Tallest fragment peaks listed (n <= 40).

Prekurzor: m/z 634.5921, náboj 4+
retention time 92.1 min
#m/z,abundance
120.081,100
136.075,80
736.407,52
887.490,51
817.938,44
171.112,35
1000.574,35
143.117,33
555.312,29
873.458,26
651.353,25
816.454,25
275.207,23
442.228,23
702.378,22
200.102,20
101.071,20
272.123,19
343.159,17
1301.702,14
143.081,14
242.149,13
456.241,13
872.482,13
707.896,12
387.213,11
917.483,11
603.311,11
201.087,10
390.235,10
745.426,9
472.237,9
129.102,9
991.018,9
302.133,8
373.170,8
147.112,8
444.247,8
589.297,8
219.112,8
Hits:
1. VAAAEIFAQYGLSDVIAAQNIDKK [very strong, 99%]
Mods: none | Monoisotopic mass: 2534.3381 Da | Mass error: +0.5 ppm | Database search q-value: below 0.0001 | Source protein: 6-phosphogluconate dehydrogenase, decarboxylating (Mp_6g16320, A0AAF6BSN3) | Species: Marchantia polymorpha | Precursor neutral mass: 2534.339 Da
Labelled peaks: 101.07 is Q immonium, 120.08 is F immonium, 129.10 is y1-18, 136.08 is Y immonium, 143.08 is internal-AA, 143.12 is a2, 147.11 is y1, 171.11 is b2, 200.10 is internal-AQ, 201.09 is internal-AE, 219.11 is internal-FA, 242.15 is b3, 272.12 is internal-AAE, 275.21 is y2, 302.13 is internal-SDV, 343.16 is internal-NID, 373.17 is internal-GLSD, 390.24 is y3, 442.23 is b5, 444.25 is y8^2, 555.31 is b6, 651.35 is y12^2, 702.38 is b7, 707.90 is y13^2, 736.41 is y14^2, 816.45 is y7, 817.94 is y15^2, 873.46 is y16-17^2, 887.49 is y8, 917.48 is y17^2, 991.02 is y18^2, 1000.57 is y9, 1301.70 is y12

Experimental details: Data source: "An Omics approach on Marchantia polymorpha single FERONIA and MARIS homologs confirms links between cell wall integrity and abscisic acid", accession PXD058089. Organism of origin: Marchantia polymorpha. Recorded for this sample: run type: fraction series; material: thallus with rhizoids; pooled conditions: Tak-1, Tak-2, Mpfer-1, Mpmri-1; extract: strong cation exchange fractionation; fraction: SCX fraction 8. Digestion of the proteins employed trypsin. Spectra from Q Exactive Plus, fragmentation method HCD.